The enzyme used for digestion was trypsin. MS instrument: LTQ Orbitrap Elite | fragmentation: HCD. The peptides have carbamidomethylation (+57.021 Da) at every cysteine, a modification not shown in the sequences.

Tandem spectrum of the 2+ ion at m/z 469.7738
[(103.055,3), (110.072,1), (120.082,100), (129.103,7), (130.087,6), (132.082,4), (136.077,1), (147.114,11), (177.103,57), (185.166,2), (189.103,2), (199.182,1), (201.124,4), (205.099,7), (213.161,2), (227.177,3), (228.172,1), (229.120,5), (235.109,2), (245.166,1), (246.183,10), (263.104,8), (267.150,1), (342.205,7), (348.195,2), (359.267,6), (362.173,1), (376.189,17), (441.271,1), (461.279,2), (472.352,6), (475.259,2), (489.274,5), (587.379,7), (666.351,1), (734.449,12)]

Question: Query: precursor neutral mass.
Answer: The calculation (m/z − 1.00728) × 2 returns 937.533 Da.

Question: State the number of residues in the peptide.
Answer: Number of residues: 8.

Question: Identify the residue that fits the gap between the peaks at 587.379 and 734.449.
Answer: They sit 147.070 apart, and that matches phenylalanine (F) (residue mass 147.068).

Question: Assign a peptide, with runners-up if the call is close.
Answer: GFFDILVK
Posterior probability: 0.99

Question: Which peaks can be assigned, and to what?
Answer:
147.114: y1
246.183: y2
359.267: y3
472.352: y4
587.379: y5
734.449: y6
205.099: b2
129.103: y1-H2O
130.087: y1-NH3
228.172: y2-H2O
177.103: a2
185.166: internal-LV-CO
199.182: internal-IL-CO
201.124: internal-DI-CO
213.161: internal-LV
227.177: internal-IL
229.120: internal-DI
235.109: internal-FD-CO
263.104: internal-FD
342.205: internal-DIL
376.189: internal-FDI
441.271: internal-DILV
489.274: internal-FDIL
120.082: immonium F

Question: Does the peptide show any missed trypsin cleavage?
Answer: The peptide contains none.